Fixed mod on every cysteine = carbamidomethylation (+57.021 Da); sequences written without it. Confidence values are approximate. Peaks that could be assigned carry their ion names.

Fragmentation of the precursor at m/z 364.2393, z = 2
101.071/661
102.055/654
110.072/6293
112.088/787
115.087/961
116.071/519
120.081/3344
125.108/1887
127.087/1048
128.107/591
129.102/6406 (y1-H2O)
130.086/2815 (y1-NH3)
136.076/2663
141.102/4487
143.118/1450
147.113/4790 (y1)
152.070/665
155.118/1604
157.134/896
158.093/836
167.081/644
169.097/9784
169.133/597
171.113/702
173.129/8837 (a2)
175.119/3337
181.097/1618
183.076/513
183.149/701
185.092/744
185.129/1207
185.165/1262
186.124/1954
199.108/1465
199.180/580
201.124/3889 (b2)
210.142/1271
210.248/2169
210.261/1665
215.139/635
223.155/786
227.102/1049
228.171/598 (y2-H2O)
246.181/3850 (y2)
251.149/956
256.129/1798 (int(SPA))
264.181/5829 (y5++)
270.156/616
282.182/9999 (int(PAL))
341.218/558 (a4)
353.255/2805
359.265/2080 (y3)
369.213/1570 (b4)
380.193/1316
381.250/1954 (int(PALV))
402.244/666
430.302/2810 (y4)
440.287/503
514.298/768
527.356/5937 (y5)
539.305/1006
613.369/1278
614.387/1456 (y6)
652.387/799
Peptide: LSPALVK, probability 99%
Chemical formula: C34H62N8O9 | Share of listed intensity explained: 47% | Bonds covered: 6 of 6 | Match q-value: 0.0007 | Order not shown by the fragments: none

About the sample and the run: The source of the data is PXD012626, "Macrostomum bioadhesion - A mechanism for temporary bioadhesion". Taxonomy: Macrostomum lignano. Sample conditions: strain: DV1. Digestion protease: trypsin. Instrument: Q Exactive; fragmentation: HCD.